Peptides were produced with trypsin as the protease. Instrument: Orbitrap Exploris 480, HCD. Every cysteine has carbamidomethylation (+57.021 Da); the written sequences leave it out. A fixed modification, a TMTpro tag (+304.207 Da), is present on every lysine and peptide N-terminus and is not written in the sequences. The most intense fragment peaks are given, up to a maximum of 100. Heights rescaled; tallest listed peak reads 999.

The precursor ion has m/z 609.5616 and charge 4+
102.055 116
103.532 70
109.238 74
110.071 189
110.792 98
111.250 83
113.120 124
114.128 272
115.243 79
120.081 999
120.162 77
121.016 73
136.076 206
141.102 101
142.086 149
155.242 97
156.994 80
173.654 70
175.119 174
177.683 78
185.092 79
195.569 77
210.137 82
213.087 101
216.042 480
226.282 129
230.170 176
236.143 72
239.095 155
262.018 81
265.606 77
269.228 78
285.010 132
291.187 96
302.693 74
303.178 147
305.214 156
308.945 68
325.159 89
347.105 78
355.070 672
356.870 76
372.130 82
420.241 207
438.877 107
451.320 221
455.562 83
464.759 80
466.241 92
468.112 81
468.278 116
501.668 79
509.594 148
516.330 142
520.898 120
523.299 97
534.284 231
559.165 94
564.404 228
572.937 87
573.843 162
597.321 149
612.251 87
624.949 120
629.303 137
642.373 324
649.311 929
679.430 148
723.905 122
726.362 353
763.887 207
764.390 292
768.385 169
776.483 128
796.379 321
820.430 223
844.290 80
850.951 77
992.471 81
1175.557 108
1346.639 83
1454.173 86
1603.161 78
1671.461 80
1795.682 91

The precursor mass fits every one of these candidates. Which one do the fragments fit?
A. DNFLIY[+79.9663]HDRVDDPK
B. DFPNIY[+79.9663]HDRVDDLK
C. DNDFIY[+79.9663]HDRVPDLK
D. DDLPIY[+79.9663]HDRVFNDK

C fits best. The counts of b and y ions that match are 3 for A, 4 for B, 15 for C and 2 for D.

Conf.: very strong
Fragment assignments: {"Imm-H": 110.071, "Imm-F": 120.081, "Imm-Y": 136.076, "Imm-Y(ph)": 216.042, "tag ion": 305.214, "b1": 420.241, "y1": 451.320, "y9 3+": 509.594, "y6 2+": 516.330, "b9 3+": 520.898, "b2": 534.284, "y2": 564.404, "y7 2+": 573.843, "y8 2+": 642.373, "b3": 649.311, "y3": 679.430, "y9 2+": 763.887, "y9 2+ M+1": 764.390, "a4": 768.385, "y4": 776.483, "b4": 796.379, "y10 2+": 820.430}